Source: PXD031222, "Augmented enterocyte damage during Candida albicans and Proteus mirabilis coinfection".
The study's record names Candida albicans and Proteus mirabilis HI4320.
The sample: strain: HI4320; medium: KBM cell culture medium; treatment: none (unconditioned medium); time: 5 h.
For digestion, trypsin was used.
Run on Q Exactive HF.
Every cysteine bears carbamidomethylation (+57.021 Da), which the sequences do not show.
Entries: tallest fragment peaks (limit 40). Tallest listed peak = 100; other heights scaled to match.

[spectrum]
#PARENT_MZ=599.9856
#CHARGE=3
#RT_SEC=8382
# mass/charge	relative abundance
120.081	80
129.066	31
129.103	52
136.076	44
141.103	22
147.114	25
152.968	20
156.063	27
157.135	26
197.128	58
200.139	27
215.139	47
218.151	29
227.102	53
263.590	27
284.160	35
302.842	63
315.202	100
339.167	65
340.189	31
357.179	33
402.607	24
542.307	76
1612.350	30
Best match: EINLPELQAGSSIMPAK (90%)
Molecular formula: C78H132N20O26S
Theoretical neutral mass: 1796.9342 Da
Bond coverage: 4 of 16
Source protein: Aspartate ammonia-lyase (aspA, B4EXE5)
Residues: 311-327
Species: Proteus mirabilis
Interpreted peaks:
ion	m/z
y3	315.202
y5-17	542.307
b3-18	339.167
y1-18	129.103
a2	215.139
b3	357.179
int LPE	340.189
y2	218.151
y2-18	200.139
y1	147.114